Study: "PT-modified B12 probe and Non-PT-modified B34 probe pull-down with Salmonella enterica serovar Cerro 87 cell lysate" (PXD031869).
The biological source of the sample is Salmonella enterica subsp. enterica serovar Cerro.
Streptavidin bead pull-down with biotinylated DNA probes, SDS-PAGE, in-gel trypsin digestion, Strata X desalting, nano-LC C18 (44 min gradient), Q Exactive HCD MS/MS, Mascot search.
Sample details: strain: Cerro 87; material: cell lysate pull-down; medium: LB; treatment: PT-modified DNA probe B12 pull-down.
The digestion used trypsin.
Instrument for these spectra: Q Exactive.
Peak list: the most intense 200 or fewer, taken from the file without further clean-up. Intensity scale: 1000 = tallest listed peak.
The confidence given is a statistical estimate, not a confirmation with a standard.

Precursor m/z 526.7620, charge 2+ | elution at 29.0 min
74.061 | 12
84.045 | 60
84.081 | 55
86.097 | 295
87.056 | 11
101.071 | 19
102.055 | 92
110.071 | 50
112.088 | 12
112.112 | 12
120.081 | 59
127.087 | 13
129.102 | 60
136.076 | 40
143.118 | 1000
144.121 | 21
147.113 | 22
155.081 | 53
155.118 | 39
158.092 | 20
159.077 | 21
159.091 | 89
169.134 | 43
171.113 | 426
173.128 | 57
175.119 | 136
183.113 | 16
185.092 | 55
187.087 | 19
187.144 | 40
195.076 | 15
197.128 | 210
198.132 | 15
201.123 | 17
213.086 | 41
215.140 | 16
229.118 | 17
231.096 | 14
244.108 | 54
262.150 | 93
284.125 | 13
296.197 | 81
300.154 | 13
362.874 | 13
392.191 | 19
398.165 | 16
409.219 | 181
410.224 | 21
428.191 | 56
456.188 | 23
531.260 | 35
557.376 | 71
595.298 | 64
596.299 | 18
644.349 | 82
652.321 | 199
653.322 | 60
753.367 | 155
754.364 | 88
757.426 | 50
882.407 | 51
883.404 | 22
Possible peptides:
  AVETGWFSR - 99%
Calculated monoisotopic mass: 1051.5087 Da | Precursor mass error: +0.7 ppm | Backbone bonds with an ion: 7 of 8 | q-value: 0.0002 | Precursor neutral mass: 1051.509 Da
Ion assignments: 74.061 (imm T); 84.045 (imm E-H2O); 102.055 (imm E); 112.088 (imm R-NH3); 120.081 (imm F); 143.118 (a2); 144.121 (a2 isotope); 158.092 (y1-NH3); 159.077 (internal-TG); 159.091 (imm W); 171.113 (b2); 175.119 (y1); 201.123 (internal-VE-CO); 213.086 (internal-ET-H2O); 229.118 (internal-VE); 231.096 (internal-ET); 244.108 (internal-GW); 262.150 (y2); 300.154 (b3); 392.191 (y3-NH3); 409.219 (y3); 410.224 (y3 isotope); 595.298 (y4); 596.299 (y4 isotope); 652.321 (y5); 653.322 (y5 isotope); 753.367 (y6); 754.364 (y6 isotope); 882.407 (y7); 883.404 (y7 isotope)